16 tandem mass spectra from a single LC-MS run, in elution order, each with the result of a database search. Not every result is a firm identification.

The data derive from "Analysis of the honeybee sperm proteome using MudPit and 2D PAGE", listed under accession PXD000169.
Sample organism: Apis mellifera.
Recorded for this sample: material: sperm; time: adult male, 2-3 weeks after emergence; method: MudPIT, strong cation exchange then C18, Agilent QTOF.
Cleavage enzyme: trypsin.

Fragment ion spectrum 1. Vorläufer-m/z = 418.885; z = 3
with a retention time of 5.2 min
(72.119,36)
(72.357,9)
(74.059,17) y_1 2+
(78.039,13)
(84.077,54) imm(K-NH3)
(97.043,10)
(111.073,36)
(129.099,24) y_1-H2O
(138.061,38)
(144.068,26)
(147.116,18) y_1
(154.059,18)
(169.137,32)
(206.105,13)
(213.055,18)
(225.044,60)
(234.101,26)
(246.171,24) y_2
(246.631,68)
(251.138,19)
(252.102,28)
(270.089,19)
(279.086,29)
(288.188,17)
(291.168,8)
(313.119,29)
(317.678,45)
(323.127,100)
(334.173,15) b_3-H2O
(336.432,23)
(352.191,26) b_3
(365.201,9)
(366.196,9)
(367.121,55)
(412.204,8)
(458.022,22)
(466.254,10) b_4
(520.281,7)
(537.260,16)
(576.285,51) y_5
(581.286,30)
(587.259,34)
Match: TLHNNVNDTVK
Reliability: medium, 75%

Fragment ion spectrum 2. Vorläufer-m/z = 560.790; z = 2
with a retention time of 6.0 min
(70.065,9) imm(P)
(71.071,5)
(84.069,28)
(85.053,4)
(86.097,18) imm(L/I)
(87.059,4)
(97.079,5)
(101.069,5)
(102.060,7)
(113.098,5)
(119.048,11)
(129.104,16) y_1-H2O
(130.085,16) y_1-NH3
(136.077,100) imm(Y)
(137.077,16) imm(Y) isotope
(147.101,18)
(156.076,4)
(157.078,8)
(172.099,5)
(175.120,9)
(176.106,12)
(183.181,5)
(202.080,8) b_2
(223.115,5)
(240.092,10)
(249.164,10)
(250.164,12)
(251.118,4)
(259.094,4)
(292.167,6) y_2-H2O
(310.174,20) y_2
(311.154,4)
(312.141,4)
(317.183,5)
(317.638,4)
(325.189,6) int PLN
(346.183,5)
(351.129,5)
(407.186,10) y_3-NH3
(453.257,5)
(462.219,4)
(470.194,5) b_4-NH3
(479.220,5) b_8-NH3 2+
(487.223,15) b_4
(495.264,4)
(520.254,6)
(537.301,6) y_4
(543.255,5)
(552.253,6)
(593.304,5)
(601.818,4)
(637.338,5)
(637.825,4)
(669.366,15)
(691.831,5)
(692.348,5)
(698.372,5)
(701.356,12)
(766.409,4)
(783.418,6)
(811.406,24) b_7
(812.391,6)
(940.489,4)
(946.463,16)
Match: SNERPLNYK
Reliability: high, 99%
PTMs: none

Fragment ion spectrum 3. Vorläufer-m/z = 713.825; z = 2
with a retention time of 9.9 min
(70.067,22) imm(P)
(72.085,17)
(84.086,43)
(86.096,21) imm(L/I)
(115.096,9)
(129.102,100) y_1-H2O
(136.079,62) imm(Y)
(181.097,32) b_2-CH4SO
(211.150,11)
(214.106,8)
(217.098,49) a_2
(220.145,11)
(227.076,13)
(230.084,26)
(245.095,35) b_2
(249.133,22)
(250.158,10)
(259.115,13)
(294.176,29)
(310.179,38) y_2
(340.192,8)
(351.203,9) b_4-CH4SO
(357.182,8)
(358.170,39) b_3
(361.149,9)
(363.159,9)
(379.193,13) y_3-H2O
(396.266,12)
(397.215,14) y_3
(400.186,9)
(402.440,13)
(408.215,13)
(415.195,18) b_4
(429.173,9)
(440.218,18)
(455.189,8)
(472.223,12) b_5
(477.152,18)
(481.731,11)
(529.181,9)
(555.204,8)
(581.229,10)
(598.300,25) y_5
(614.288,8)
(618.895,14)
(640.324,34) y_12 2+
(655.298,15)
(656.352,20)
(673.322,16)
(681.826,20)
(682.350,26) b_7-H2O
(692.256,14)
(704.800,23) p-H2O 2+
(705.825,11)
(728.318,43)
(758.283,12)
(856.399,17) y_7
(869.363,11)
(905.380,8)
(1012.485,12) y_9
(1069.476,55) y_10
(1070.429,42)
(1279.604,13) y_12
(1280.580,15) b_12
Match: M[+15.9949]PLGGVEENSSYK
Reliability: high, 99%
PTMs: oxidation on M1

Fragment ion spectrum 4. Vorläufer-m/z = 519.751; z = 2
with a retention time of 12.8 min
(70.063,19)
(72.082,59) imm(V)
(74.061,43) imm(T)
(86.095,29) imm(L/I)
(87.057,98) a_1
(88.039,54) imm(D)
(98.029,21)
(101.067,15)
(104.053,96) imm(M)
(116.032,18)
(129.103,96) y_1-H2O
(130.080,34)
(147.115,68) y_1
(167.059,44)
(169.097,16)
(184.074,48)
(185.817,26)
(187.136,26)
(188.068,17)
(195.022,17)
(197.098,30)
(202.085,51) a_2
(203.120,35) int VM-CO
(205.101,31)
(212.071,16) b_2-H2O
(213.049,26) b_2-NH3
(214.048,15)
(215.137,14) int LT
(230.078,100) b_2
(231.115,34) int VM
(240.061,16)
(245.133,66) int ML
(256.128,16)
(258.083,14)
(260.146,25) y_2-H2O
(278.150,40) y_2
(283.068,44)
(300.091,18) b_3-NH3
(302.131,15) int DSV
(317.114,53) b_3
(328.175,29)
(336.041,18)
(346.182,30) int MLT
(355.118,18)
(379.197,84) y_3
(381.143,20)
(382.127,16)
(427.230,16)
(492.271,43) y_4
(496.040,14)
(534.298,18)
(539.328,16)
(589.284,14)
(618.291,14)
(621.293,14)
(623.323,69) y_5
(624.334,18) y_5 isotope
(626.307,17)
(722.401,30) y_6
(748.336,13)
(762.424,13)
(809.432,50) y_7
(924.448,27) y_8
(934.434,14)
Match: NDSVMLTMK
Reliability: high, 99%
PTMs: none

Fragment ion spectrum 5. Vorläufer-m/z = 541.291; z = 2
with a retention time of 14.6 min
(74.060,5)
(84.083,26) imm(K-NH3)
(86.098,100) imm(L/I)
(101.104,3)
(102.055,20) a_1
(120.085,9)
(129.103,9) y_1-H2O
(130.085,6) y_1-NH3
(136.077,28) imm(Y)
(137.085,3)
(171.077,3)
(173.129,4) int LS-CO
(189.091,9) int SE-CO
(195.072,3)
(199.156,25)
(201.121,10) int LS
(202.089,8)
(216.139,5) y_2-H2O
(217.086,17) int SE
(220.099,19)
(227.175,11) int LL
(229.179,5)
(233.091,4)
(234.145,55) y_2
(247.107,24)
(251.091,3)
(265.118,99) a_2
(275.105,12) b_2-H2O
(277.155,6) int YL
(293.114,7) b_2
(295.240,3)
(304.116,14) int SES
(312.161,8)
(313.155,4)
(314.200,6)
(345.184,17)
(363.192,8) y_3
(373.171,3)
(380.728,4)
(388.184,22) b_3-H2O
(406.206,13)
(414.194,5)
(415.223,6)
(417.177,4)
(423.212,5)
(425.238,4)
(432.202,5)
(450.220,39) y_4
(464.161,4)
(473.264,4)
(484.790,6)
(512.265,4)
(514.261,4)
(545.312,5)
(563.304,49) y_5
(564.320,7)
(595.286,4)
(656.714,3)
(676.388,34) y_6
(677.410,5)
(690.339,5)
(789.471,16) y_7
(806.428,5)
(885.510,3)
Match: EYLLLSESK
Reliability: high, 99%
PTMs: none

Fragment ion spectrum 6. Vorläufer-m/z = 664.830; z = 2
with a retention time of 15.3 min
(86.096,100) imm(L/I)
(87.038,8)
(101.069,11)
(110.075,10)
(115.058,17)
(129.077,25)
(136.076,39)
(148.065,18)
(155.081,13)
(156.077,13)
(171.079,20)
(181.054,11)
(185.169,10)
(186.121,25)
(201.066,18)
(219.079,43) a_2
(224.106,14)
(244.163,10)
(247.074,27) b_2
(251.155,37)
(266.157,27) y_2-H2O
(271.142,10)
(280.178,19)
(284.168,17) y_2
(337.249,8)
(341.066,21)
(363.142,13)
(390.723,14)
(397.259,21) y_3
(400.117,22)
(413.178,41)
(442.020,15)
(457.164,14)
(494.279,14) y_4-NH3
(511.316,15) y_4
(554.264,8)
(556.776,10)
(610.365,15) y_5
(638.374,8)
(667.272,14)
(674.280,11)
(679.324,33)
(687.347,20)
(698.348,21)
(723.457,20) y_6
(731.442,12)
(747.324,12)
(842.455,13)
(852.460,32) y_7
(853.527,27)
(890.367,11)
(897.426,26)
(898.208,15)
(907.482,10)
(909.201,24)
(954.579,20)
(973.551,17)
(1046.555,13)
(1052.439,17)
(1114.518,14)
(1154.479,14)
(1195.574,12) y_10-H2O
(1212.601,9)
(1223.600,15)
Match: DMETELVNLHK
Reliability: high, 99%
PTMs: none

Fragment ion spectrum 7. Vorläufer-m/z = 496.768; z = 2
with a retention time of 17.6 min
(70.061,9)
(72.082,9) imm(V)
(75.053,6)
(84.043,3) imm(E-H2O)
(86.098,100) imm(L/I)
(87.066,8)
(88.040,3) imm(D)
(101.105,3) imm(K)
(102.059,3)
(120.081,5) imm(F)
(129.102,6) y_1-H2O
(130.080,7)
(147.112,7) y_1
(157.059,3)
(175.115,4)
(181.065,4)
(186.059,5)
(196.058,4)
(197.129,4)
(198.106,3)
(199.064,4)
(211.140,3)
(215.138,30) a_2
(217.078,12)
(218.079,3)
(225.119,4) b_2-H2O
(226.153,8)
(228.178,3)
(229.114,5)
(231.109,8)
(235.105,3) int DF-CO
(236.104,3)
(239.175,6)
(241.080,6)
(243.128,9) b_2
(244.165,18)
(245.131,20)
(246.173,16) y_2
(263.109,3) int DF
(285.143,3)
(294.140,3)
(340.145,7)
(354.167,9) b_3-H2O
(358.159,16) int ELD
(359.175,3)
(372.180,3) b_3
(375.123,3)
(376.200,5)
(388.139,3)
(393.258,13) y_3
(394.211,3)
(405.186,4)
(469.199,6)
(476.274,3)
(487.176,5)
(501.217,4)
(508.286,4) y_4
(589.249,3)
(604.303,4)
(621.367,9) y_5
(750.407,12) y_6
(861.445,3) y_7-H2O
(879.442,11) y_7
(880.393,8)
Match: IEELDFVK
Reliability: high, 99%
PTMs: none

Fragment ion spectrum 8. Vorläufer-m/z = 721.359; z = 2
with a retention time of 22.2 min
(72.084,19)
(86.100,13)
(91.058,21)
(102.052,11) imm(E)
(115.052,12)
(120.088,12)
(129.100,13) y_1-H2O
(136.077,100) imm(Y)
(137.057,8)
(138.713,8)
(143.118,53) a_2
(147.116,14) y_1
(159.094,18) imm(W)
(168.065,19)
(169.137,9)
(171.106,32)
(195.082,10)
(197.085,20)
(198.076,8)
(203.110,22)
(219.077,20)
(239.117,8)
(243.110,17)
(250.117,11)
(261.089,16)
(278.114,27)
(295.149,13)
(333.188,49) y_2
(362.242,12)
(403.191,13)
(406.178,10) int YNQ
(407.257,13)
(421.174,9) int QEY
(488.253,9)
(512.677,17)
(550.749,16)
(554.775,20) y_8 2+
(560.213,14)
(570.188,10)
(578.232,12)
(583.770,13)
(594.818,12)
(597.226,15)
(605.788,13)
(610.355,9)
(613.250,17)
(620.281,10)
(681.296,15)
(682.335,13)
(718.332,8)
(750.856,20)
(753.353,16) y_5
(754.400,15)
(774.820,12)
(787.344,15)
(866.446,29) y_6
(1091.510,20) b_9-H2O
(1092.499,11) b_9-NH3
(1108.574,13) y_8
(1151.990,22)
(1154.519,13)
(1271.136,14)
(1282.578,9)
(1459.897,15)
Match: GIYNQLQEYWK
Reliability: high, 99%
PTMs: none

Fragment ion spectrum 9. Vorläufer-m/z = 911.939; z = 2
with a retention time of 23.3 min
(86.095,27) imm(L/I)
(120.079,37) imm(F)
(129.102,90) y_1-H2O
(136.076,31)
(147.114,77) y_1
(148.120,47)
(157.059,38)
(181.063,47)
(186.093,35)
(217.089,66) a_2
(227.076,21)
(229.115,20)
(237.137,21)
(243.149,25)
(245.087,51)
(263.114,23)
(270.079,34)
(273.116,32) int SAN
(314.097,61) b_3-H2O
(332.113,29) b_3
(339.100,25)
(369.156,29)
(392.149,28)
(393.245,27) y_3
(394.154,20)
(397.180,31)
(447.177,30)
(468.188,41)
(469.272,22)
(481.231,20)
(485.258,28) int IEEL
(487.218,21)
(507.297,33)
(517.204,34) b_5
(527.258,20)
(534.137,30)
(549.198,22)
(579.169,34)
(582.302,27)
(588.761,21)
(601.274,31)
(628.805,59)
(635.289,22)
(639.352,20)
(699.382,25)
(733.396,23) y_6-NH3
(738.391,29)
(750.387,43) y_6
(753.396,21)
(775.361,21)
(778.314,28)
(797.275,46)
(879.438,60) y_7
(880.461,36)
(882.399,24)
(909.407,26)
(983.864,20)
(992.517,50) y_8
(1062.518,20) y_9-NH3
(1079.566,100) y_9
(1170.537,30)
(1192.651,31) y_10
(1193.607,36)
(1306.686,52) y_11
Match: DESANNLSIEELDFVK
Reliability: high, 99%
PTMs: none

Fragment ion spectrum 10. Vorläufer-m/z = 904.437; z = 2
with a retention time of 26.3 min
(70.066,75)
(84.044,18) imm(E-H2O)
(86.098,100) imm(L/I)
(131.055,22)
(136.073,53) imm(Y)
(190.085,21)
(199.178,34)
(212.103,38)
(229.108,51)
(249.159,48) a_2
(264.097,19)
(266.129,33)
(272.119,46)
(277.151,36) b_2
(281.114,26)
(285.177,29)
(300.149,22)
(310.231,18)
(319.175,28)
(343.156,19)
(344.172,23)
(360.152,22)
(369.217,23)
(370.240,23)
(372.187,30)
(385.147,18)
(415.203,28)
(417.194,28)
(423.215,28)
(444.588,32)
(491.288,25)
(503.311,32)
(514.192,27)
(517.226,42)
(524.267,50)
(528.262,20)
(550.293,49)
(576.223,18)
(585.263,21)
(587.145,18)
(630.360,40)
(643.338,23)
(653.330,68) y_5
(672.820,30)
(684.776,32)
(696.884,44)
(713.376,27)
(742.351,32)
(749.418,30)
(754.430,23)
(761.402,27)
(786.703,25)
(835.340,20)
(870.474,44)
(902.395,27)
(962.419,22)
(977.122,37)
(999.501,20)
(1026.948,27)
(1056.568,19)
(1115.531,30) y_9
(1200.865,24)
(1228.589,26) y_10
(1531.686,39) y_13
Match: LYSDTLGEFEEYITK
Reliability: medium, 80%

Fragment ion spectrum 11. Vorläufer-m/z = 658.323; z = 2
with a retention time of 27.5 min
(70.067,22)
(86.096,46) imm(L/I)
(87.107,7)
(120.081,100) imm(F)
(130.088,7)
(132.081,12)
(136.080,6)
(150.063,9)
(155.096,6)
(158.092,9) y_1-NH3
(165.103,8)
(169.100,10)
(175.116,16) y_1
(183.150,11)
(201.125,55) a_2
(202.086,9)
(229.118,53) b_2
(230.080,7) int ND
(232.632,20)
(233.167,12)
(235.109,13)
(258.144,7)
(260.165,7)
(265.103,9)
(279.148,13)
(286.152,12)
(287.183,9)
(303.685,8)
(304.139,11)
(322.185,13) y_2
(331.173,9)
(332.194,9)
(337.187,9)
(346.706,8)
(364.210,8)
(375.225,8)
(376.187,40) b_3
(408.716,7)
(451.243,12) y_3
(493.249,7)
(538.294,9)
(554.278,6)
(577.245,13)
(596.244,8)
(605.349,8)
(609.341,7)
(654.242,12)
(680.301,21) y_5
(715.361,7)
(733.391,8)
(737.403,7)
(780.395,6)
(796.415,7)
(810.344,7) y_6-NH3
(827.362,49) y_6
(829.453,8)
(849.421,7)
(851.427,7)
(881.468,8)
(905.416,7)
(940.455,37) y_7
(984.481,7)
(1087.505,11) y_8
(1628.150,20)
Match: DLFIFNDEFR
Reliability: fairly high, 90%
PTMs: none

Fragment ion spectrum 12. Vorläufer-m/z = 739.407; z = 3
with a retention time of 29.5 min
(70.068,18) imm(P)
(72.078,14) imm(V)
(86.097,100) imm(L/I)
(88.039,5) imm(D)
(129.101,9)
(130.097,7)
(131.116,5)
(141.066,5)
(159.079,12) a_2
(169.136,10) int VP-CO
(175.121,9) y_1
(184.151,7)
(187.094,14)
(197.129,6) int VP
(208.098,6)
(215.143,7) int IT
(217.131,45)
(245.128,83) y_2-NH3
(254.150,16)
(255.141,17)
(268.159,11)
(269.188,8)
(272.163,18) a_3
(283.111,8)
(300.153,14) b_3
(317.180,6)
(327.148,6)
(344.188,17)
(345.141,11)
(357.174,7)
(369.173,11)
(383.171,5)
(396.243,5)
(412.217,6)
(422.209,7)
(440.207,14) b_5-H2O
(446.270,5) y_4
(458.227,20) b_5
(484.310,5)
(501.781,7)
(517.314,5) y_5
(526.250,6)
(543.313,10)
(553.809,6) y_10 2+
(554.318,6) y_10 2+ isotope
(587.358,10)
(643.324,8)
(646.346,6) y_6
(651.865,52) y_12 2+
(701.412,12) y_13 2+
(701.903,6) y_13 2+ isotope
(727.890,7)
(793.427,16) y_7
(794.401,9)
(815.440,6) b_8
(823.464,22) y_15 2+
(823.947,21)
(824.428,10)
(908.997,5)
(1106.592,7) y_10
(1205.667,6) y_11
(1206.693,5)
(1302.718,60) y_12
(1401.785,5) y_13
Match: ADITGLPFVPVANKFEALASR
Reliability: high, 99%
PTMs: none

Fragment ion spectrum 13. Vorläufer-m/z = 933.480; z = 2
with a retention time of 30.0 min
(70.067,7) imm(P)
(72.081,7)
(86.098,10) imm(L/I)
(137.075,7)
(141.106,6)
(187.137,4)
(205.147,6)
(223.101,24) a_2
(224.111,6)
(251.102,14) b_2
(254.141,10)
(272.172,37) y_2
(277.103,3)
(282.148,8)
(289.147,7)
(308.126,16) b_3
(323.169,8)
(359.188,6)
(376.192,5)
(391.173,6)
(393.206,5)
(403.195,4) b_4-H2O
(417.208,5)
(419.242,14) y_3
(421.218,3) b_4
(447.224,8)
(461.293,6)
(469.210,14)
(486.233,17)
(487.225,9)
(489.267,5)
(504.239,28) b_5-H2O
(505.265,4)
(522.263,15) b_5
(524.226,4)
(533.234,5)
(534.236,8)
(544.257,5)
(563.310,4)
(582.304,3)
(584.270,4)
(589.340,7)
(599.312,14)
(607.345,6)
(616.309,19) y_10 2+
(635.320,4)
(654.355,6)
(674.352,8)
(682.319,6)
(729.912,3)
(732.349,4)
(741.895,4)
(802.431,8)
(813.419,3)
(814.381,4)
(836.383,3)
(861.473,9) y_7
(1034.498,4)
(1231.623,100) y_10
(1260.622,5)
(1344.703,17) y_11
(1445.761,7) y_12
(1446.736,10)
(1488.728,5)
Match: SYGLTLPSWTNNIFPR
Reliability: high, 99%
PTMs: none

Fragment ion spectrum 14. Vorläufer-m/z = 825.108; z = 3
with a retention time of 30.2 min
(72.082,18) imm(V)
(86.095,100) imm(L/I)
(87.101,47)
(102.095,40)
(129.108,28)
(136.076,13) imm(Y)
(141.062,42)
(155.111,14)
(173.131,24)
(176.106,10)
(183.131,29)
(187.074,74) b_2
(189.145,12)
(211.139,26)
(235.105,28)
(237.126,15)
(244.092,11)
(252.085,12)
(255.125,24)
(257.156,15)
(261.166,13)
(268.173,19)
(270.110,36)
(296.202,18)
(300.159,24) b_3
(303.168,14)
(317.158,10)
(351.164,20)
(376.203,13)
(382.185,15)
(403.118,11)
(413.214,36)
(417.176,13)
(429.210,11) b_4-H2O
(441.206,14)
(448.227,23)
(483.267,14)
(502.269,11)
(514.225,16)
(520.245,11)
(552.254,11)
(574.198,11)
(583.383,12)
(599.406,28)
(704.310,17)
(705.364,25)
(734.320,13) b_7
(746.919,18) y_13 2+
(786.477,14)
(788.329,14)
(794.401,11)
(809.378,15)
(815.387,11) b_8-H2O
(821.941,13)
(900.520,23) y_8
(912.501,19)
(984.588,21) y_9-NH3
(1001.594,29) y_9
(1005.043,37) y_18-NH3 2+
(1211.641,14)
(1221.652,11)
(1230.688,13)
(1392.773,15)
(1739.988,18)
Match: GELFDATVFTYNITNSTPLLKK as its M+1 isotope
Reliability: low, 45%

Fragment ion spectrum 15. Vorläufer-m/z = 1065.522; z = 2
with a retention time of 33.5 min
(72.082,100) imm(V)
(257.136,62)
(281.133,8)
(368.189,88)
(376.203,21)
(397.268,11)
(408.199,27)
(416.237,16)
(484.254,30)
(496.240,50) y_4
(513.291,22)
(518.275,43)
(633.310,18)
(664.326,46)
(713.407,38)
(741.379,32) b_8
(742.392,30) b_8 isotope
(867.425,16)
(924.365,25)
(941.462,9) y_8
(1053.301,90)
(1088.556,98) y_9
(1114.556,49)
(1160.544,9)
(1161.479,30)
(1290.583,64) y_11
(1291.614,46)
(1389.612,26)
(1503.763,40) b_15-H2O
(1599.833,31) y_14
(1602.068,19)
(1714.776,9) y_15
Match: SSVAADPIVSDFANFLYEGK
Reliability: fairly high, 90%
PTMs: none

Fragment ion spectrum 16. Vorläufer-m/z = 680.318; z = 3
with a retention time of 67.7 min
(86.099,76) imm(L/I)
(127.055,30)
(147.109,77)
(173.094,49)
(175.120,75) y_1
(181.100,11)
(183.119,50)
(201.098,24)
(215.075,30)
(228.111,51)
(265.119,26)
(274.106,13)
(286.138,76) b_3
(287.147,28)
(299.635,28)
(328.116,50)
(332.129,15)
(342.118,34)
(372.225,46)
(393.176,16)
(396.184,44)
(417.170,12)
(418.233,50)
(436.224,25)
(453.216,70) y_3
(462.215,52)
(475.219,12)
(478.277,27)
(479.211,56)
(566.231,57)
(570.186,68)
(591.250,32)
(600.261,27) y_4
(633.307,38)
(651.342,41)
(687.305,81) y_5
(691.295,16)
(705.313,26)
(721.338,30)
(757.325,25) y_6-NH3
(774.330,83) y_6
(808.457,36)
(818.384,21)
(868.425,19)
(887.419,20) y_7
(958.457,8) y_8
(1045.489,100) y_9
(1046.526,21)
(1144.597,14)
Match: GDIYTEESVSALSSFYDR
Reliability: fairly high, 90%
PTMs: none